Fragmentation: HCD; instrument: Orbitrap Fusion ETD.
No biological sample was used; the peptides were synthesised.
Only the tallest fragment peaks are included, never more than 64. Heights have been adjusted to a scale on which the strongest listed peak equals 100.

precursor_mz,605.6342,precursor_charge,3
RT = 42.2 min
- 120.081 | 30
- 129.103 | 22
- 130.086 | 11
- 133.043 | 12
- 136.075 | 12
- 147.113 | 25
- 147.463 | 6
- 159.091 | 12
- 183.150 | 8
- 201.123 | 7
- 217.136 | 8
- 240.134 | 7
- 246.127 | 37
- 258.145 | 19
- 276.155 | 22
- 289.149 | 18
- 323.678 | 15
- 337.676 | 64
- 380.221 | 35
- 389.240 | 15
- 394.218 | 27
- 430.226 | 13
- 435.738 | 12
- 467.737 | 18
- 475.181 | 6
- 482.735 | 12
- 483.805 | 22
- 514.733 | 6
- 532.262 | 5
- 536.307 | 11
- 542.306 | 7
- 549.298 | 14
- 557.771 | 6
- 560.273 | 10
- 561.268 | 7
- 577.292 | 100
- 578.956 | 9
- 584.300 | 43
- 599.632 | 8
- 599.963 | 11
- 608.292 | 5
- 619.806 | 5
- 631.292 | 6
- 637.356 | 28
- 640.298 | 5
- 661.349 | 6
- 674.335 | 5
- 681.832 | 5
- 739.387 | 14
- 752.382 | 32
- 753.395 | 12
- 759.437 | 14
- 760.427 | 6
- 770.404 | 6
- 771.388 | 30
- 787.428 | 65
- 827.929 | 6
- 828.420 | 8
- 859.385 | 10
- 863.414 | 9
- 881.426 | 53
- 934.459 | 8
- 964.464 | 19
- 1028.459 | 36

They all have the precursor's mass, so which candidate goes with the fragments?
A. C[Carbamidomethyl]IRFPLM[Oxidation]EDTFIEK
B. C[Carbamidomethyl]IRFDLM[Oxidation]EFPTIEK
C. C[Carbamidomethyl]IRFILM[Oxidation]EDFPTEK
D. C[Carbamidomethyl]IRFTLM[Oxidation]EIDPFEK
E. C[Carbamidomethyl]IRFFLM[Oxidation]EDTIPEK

A fits best. Count the b and y ions that match: 22 for A, 9 for B, 8 for C, 8 for D and 8 for E.

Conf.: 0.99
Annotated peaks:
  120.081 immonium F
  129.103 y1-H2O
  130.086 y1-NH3
  133.043 a1
  147.113 y1
  246.127 a2
  258.145 y2-H2O
  276.155 y2
  289.149 b4²⁺
  337.676 b5²⁺
  389.240 y3
  394.218 b6²⁺
  430.226 b3
  467.737 b7²⁺
  482.735 y8-CH4SO²⁺
  514.733 y8²⁺
  532.262 b8²⁺
  536.307 y4
  549.298 a4
  577.292 b4
  584.300 precursor-CH4SO³⁺
  599.632 precursor-H2O³⁺
  599.963 precursor-NH3³⁺
  619.806 y10²⁺
  631.292 b10-H2O²⁺
  637.356 y5
  640.298 b10²⁺
  739.387 y12-CH4SO²⁺
  752.382 y6
  753.395 y6 iso1
  759.437 a6
  760.427 a6 iso1
  770.404 b6-NH3
  771.388 y12²⁺
  787.428 b6
  827.929 y13²⁺
  828.420 y13²⁺ iso1
  863.414 y7-H2O
  881.426 y7
  934.459 b7
  964.464 y8-CH4SO
  1028.459 y8